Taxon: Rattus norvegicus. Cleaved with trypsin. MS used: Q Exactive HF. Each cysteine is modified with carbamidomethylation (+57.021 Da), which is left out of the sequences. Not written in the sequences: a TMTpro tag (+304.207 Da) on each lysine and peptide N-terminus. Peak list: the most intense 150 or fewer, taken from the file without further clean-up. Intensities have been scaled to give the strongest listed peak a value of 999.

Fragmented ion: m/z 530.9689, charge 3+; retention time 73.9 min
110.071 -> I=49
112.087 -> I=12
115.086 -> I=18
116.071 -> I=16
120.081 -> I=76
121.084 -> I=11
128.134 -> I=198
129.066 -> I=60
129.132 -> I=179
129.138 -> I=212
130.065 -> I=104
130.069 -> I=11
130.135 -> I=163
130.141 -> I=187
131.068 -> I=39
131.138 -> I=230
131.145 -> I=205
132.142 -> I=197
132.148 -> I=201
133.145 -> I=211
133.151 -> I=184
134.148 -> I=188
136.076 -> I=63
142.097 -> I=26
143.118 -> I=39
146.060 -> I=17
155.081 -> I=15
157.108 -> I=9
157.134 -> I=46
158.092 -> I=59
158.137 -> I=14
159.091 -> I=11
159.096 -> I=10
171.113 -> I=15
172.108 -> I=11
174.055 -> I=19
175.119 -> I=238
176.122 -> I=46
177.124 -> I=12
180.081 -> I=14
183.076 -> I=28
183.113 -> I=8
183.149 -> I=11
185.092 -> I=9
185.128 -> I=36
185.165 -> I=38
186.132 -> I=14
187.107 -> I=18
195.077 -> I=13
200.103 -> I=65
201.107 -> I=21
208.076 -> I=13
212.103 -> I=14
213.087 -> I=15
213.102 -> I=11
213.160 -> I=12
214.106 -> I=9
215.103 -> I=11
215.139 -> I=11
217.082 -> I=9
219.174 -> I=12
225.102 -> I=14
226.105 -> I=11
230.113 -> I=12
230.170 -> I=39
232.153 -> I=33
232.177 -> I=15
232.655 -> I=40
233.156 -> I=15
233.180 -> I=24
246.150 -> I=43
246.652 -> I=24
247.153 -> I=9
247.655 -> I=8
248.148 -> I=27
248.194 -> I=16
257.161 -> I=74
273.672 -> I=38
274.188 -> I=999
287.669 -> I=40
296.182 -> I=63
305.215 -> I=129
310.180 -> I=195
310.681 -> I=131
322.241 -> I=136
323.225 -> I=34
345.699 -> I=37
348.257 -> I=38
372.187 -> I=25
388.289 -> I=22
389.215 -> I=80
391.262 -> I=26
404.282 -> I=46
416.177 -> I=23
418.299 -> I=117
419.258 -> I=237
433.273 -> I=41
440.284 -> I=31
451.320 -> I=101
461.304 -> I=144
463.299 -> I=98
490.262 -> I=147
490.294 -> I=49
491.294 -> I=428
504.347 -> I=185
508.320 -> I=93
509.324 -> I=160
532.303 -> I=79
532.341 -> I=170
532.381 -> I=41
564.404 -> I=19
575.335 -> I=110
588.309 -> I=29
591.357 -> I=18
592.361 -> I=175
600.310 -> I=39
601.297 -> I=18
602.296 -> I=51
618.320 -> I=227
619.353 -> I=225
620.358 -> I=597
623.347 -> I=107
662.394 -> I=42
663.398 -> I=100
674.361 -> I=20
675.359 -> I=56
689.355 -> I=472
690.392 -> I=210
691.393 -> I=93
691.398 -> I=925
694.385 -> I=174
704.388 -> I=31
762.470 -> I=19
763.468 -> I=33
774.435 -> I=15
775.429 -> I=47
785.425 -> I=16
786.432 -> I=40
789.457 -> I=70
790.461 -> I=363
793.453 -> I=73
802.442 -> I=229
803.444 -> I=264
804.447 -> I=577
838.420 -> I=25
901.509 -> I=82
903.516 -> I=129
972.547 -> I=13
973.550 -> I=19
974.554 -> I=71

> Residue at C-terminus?
Arginine [R].

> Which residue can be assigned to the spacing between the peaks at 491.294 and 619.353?
The gap amounts to 128.059; the matching residue is glutamine (Q) at residue mass 128.059.

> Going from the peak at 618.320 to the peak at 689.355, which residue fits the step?
The distance between the peaks is 71.035, which fits the residue mass of alanine (A), 71.037.

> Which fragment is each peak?
y1 175.119, y2 274.188, y3 389.215, y4 490.262, y5 618.320, y6 689.355, y7 802.442, y8 901.509, y9 972.547, b1 491.294, b2 619.353, b3 690.392, b4 789.457, y1-H2O 157.108, y1-NH3 158.092, y2-NH3 257.161, y3-NH3 372.187, y5-H2O 600.310, y5-NH3 601.297, a1 463.299, a2 591.357, a3 662.394, internal-AQTD 416.177, imm R-NH3 112.087, imm W 159.091, cleaved tag 305.215, reporter 128.134, reporter 129.132, reporter 129.138, reporter 130.135, reporter 130.141, reporter 131.138, reporter 131.145, reporter 132.142, reporter 132.148, reporter 133.145, reporter 133.151, reporter 134.148, y1-NH3 iso1 159.096, y1 iso1 176.122, y1 iso2 177.124, b3 iso1 691.393

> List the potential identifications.
- WQAVLAQTDVR (prob. 99%)

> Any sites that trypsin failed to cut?
No site was missed.

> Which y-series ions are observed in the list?
y1, y2, y3, y4, y5, y6, y7, y8 and y9.

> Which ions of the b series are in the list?
b1, b2, b3 and b4.